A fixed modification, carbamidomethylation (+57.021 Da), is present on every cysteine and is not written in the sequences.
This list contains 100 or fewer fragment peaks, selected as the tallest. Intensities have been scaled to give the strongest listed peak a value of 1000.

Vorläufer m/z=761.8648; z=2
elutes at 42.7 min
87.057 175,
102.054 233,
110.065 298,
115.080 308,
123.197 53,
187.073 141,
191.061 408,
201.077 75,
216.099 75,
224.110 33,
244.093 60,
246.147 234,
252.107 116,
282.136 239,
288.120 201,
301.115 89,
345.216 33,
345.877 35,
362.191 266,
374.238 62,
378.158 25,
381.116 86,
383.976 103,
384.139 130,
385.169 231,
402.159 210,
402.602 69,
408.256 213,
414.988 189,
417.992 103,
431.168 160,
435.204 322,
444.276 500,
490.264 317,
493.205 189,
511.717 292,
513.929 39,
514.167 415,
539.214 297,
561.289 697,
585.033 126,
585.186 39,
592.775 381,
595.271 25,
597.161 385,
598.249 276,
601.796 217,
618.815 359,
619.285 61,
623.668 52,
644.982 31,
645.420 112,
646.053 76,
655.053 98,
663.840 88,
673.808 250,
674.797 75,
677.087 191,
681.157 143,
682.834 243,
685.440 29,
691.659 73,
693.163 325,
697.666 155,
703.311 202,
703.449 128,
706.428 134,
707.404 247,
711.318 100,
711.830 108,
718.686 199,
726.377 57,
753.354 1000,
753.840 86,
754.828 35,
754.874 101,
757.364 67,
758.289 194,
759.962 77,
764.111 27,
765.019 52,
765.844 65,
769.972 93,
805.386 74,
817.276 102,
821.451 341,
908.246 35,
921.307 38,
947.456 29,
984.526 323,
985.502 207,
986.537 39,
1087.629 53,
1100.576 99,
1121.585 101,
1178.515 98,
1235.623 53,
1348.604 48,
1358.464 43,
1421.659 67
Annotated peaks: 706.428 = y6+, 821.451 = y7+ +D, 984.526 = y8+ +Y, 1121.585 = y9+ +H, 561.289 = y9++, 1235.623 = y10+ +N, 682.834 = y11++ +E, 1421.659 = y12+ +G, 288.120 = b3+ +TGE, 402.159 = b4+ +N, 539.214 = b5+ +H, 1178.515 = b10+, 1348.604 = b12+ +VA, 753.354 = precursor-NH3++, 301.115 = internal GEN, 102.054 = imm E
Sequence: TGENHYDVYVVAR (high, 99%)
Modifications: none | Molecular formula: C67H99N19O22 | Precursor mass error: -4.0 ppm | Cleavages seen: 9 of 12 | Protein: Cytochrome C oxidase subunit II (cbaB, I3R352) | Protein positions: 63-75 | Species: Haloferax mediterranei

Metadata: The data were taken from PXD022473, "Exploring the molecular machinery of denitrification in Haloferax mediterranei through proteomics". This one is from Haloferax mediterranei ATCC 33500. Conditions of this sample: strain: R-4 (ATCC 33500); material: membrane fraction (detergent micelles); genotype: wild type; treatment: anaerobic with 50 mM nitrate (denitrifying); time: 6 days anaerobic incubation; medium: 20% salt water with 0.5% yeast extract; extract: Triton X-100 solubilised membrane proteins; method: reversed-phase peptide LC, positive ESI QTOF, Auto MS/MS. Enzyme used for proteolysis: trypsin. Fragmented using CID.